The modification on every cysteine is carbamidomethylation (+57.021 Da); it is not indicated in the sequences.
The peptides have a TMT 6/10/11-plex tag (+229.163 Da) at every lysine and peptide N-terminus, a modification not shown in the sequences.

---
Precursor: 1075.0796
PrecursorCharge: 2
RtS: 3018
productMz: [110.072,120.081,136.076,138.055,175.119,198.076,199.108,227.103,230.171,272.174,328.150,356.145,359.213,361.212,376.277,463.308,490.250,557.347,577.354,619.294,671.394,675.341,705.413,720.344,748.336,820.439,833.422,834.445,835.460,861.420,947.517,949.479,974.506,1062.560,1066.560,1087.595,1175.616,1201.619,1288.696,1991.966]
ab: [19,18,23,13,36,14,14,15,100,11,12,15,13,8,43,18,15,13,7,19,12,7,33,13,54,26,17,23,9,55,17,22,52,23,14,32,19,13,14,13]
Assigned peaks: whole tag (230.171) | b1 (361.212) | y1 (376.277) | y2 (463.308) | b2 (490.250) | y3 (577.354) | b3 (619.294) | y4 (705.413) | a4 (720.344) | b4 (748.336) | y5 (820.439) | a5 (833.422) | b5 (861.420) | y6 (949.479) | b6 (974.506) | y7 (1062.560) | parent-NH3^2 (1066.560) | b7 (1087.595)
Candidates, best first: {"MEEEILLLEDQNSK": 0.99}
Modified residues: only the fixed ones
Calculated mass: 2148.1390 Da
Error: +2.6 ppm
Intensity explained: 62%
Bonds covered: 13 of 13
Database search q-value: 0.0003
Residues whose order the peaks leave open: none

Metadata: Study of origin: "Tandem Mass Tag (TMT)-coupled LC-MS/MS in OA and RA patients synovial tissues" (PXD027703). Source species: Homo sapiens. Conditions of this sample: run type: fraction series; material: synovial tissue; mixed groups: rheumatoid arthritis pools and osteoarthritis pools; extract: high pH reversed-phase peptide fraction. Digestion enzyme: trypsin. How were the spectra acquired? On Q Exactive, using HCD.